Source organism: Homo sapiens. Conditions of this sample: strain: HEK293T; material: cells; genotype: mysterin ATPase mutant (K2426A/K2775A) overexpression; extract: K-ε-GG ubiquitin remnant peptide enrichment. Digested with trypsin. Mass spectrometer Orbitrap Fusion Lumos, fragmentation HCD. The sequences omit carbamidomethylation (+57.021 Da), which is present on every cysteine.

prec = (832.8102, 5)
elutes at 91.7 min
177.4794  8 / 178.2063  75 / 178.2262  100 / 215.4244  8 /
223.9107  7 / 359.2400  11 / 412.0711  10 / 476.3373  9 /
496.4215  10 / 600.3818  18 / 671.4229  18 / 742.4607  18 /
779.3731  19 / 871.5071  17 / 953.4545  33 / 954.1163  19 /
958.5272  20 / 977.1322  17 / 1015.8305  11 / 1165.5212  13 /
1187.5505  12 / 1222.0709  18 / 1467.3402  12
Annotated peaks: 359.2400 y3, 600.3818 y5, 671.4229 y6, 742.4607 y7, 871.5071 y8, 953.4545 b26(3+), 958.5272 y9, 977.1322 b27(3+), 1187.5505 b33(3+)
Candidate peptides: {"NMK(gg)LADDVDLEQVANETHGHVGADLAALCSEAALQAIR": 0.60, "something unlisted": 0.40}
Precursor neutral mass: 4159.015 Da